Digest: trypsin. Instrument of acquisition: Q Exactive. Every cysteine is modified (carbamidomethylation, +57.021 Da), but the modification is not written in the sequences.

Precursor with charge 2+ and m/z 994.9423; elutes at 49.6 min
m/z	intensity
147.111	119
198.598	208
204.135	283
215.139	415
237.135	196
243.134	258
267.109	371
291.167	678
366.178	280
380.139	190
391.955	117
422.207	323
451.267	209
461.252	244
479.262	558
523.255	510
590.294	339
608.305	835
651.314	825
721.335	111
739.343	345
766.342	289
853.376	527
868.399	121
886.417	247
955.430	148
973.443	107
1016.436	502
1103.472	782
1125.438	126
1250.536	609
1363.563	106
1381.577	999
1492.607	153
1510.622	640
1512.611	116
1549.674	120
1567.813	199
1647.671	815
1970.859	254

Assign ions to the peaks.
1381.577 (y13) | 608.305 (b5) | 651.314 (y7) | 1647.671 (y15) | 1103.472 (y11) | 291.167 (y3) | 1510.622 (y14) | 1250.536 (y12) | 479.262 (b4) | 853.376 (y9) | 523.255 (y5) | 1016.436 (y10) | 215.139 (a2) | 267.109 (internal HE) | 739.343 (b6) | 590.294 (b5-H2O) | 422.207 (y4) | 766.342 (y8) | 204.135 (y2) | 366.178 (internal VHE) | 243.134 (b2) | 886.417 (b7) | 461.252 (b4-H2O) | 451.267 (a4) | 237.135 (internal VH) | 1492.607 (y14-H2O) | 955.430 (b8-H2O) | 868.399 (b7-H2O) | 1549.674 (b14-H2O) | 147.111 (y1) | 721.335 (b6-H2O) | 973.443 (b8) | 1363.563 (y13-H2O)

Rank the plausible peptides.
EIVHEMFSYSDGATMSGK, probability 0.99

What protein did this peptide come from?
Tyrosine phenol-lyase (tpl, A0A0B7GY79, Treponema phagedenis), residues 245 to 262.

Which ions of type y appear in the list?
y1, y2, y3, y4, y5, y7, y8, y9, y10, y11, y12, y13, y14 and y15.

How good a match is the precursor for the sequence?
m/z (calc) = 994.9401; error = +2.3 ppm.

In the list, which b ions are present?
b2, b4, b5, b6, b7 and b8.